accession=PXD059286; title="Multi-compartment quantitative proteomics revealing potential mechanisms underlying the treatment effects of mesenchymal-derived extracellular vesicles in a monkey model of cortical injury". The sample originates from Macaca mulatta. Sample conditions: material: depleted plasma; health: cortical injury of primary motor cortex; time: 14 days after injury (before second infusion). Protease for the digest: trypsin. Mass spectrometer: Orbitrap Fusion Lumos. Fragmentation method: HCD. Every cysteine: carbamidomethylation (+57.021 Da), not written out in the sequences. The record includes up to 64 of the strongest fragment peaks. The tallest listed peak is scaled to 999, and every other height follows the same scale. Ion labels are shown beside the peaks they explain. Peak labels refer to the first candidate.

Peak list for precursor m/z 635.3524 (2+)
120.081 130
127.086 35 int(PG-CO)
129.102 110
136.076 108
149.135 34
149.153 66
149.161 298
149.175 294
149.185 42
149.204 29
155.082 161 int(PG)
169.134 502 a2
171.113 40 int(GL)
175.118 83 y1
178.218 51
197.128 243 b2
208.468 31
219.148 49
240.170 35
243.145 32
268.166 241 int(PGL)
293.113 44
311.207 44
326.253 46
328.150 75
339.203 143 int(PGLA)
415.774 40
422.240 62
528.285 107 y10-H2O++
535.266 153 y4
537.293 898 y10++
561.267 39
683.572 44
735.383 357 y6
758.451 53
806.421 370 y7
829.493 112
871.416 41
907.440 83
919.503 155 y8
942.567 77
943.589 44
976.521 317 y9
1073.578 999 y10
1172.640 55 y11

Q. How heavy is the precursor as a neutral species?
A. Result 1268.690 Da; calc: (m/z − 1.00728) × 2.

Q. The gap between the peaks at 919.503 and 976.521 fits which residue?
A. A gap of 57.018 fits glycine (G), residue mass 57.021.

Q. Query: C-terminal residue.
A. R = arginine.

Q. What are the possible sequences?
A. PVPGLATVSLCR 99%

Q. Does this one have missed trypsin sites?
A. None.

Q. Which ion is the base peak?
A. Ion y10 is the peak at m/z 1073.578: the last 10 residues (PGLATVSLCR), charge 1+.